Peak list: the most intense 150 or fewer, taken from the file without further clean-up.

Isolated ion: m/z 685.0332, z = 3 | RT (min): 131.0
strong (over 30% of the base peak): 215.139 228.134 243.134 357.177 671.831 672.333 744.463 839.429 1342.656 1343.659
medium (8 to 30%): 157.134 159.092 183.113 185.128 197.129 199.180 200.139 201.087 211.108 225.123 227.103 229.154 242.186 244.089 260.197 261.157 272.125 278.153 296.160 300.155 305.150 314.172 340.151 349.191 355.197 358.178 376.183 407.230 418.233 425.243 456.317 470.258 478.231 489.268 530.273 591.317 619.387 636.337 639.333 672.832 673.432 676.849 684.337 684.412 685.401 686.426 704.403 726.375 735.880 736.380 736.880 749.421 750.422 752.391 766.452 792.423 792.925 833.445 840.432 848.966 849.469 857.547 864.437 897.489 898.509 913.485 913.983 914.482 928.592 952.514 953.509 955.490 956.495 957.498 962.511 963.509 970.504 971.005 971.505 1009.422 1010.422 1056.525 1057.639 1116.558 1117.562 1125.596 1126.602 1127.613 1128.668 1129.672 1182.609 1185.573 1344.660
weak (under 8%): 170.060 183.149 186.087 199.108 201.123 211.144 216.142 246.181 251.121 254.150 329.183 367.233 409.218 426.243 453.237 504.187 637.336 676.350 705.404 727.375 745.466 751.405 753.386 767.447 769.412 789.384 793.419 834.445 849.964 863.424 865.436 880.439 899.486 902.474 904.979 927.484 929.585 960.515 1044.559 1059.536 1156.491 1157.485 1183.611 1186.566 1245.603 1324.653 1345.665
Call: LNEILKPEGPEELIEAMK
Estimated probability: 0.99
Mods: none
Chemical formula: C91H153N21O30S
Precursor error: -1.7 ppm
Share of listed intensity explained: 40%
Bond coverage: 15 of 17
Protein: Farnesyl diphosphate synthase (ispA, O66952)
Location: 15-32
Protein's organism: Aquifex aeolicus
Residues the ladder does not order: P10-E11, M17-K18
Peak identities: {"200.139": "a2", "211.108": "b2-NH3", "228.134": "b2", "278.153": "y2", "296.160": "y5++", "314.172": "internal IEA", "329.183": "a3", "340.151": "b3-NH3", "349.191": "y3", "355.197": "internal KPE", "357.177": "b3", "358.178": "b3 M+1", "453.237": "b4-NH3", "470.258": "b4", "478.231": "y4", "489.268": "b9-NH3++", "530.273": "y9++", "591.317": "y5", "671.831": "y12++", "672.333": "y12++ M+1", "672.832": "y12++ M+2", "704.403": "y6", "705.404": "y6 M+1", "735.880": "y13++", "736.380": "y13++ M+1", "736.880": "y13++ M+2", "792.423": "y14++", "792.925": "y14++ M+1", "833.445": "y7", "834.445": "y7 M+1", "848.966": "y15++", "849.469": "y15++ M+1", "849.964": "y15++ M+2", "913.485": "y16++", "913.983": "y16++ M+1", "914.482": "y16++ M+2", "970.504": "y17++", "971.005": "y17++ M+1", "971.505": "y17++ M+2", "1059.536": "y9", "1116.558": "y10", "1117.562": "y10 M+1", "1245.603": "y11", "1324.653": "y12-H2O", "1342.656": "y12", "1343.659": "y12 M+1", "1344.660": "y12 M+2", "1345.665": "y12 M+3"}
Probable co-eluting peptide: IAHSPDSDDAFMFYPLVK (3+), giving b2 185.128, y2 246.181, b4 409.218, y4 456.317, y6 766.452, y7 897.489, b10 1009.422, y8 1044.559, b11 1156.491

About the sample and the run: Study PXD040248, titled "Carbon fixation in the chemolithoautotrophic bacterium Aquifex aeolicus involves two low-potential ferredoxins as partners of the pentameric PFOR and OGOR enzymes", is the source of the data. The material is from Aquifex aeolicus. Conditions of this sample: strain: VF5; material: cells; medium: SME mineral medium with thiosulfate under H2/CO2; time: late exponential phase; extract: total protein extract (5% SDS), S-Trap digestion. The sample was digested using trypsin. The peptide ions were fragmented by HCD; the mass spectrometer was Q Exactive.